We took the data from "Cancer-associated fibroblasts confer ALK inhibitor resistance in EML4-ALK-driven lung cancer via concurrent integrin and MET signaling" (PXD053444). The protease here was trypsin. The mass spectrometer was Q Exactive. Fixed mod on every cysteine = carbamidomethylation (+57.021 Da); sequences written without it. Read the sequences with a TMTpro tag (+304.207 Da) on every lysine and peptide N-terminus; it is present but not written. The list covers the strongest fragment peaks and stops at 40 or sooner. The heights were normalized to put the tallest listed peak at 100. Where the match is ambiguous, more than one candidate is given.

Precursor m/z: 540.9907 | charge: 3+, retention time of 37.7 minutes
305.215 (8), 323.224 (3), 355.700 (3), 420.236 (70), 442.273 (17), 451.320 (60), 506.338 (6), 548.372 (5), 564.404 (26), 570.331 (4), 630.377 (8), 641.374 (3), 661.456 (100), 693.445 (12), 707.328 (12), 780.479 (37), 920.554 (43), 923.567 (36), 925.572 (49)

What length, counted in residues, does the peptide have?
Residues: 9.

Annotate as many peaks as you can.
- y1 +K, 451.32
- y2 +L, 564.40
- y3 +E, 693.45
- y4 +S, 780.48
- b1 +H, 442.27
- b2 +Q, 570.33
- b3 +A, 641.37
- b4-H2O^2, 355.70
- intact tag, 305.22

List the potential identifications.
HQASISELK
Probability: 0.99